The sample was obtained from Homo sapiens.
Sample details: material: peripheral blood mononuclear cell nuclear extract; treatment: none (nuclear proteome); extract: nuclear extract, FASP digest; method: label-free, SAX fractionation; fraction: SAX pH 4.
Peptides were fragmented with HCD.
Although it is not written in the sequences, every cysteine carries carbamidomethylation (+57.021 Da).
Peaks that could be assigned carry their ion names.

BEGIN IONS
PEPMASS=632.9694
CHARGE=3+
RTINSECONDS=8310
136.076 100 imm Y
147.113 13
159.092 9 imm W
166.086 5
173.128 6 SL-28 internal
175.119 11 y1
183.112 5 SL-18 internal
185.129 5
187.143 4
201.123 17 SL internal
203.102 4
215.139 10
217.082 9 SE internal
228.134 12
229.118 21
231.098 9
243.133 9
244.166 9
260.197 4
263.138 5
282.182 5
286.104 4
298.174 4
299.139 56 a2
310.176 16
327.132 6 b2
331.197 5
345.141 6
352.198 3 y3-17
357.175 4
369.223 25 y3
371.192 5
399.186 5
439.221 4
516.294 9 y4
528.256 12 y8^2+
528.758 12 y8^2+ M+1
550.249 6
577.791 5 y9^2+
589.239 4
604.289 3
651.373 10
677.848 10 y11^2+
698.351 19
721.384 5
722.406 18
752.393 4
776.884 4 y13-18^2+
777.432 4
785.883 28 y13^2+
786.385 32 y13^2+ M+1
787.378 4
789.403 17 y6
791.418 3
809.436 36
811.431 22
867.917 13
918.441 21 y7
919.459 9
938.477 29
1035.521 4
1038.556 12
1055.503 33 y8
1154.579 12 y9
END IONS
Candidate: YYSESLVHESWFPPR [99%]
Molecular formula: C90H121N21O25
Mass error: +1.1 ppm
Intensity explained: 54%
Bonds covered: 9 of 14
Protein match: SUN domain-containing protein 2 (SUN2, Q9UH99)
Position in protein: 69-83
Organism: Homo sapiens